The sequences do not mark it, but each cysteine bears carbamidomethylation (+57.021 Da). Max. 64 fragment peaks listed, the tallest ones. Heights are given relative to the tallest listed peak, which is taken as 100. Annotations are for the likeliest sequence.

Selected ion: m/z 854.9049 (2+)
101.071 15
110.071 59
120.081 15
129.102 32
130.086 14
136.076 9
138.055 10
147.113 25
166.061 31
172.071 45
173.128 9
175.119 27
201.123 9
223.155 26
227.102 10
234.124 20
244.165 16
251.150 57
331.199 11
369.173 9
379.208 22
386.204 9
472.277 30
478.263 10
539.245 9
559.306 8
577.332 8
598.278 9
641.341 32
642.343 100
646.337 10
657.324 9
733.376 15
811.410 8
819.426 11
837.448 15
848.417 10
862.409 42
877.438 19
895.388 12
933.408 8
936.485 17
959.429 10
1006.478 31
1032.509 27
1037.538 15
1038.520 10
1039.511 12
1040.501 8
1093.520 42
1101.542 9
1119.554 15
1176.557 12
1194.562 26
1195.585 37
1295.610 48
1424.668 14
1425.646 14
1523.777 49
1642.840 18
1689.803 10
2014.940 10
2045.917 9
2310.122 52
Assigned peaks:
y1 147.113
y2 244.165
y3 331.199
y4 478.263
y5 577.332
y8 877.438
y9 1006.478
y10 1093.520
y11 1194.562
y12 1295.610
y13 1424.668
b2 172.071
y1-H2O 129.102
y1-NH3 130.086
y11-H2O 1176.557
b6-H2O 598.278
imm. Q 101.071
imm. F 120.081
Assignment: GNIETTSEDGQVFSPK (prob. 0.99)
Molecular formula: C72H113N19O29; Explained intensity: 29%; Cleavages seen: 12 of 15; Neutral mass: 1707.795 Da; Order not fixed by the main ion series: G1-N2, D9-Q11

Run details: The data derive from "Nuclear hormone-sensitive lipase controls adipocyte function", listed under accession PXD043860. The material is from Homo sapiens. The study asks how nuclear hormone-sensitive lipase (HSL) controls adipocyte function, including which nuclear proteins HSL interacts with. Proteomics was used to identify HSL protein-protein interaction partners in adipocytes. Enzyme: trypsin. The mass spectrometer used for acquisition was Q Exactive. The peak lists were processed by MaxQuant, which moves fragments of known charge to their 1+ m/z.